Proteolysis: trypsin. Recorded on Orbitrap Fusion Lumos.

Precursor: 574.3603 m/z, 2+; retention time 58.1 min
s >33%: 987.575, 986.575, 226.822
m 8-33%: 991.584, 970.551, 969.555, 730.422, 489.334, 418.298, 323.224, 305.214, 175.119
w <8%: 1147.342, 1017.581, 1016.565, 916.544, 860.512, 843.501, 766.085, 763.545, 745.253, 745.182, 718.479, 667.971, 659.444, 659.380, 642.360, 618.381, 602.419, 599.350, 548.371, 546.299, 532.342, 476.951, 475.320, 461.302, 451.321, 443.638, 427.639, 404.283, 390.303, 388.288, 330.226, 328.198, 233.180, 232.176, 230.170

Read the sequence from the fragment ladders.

The precursor appears at m/z 574.3603 with charge 2+; its neutral mass is 1146.706 Da.

Take water plus a proton (19.018) as the start and read the y series from the C-terminus:
y1 175.119: +156.101 = R
y 546.299: +371.180 = residues left unassigned
y 659.380: +113.081 = L/I
y 730.422: +71.042 = A
Step from the last y ion to MH+: 417.29 = L/I with the terminal +304.21

Reading the b ions from the N-terminus, with a proton (1.007) as the start:
b1 418.298: +417.291 = L/I with the terminal +304.21
b2 489.334: +71.036 = A
b3 602.419: +113.085 = L/I
b4 659.444: +57.025 = G
b 860.512: +201.068 = a gap that fits N + S (order open)
Subtract the last b ion from the whole peptide (MH+, less water): 269.19 = a gap that fits L/I + R (order open)

The complement of y 175.119 lies 113.09 from b 860.512: L/I

The steps fix (tmtpro)-LALG<gap 201.068>LR, where a mass stands for residues that they leave open. Each L may be isoleucine.

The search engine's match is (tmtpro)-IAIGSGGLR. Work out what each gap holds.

201.068: SGG, 201.075 by calculation
Calculated mass 1146.705 Da; observed 1146.706 Da.

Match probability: 0.99
Identified fragments:
| m/z | ion |
|---|---|
| 175.119 | y1 |
| 305.214 | whole tag |
| 328.198 | y3-NH3 |
| 390.303 | a1 |
| 418.298 | b1 |
| 489.334 | b2 |
| 546.299 | y6 |
| 602.419 | b3 |
| 642.360 | y7-NH3 |
| 659.380 | y7 |
| 659.444 | b4 |
| 730.422 | y8 |
| 860.512 | b7 |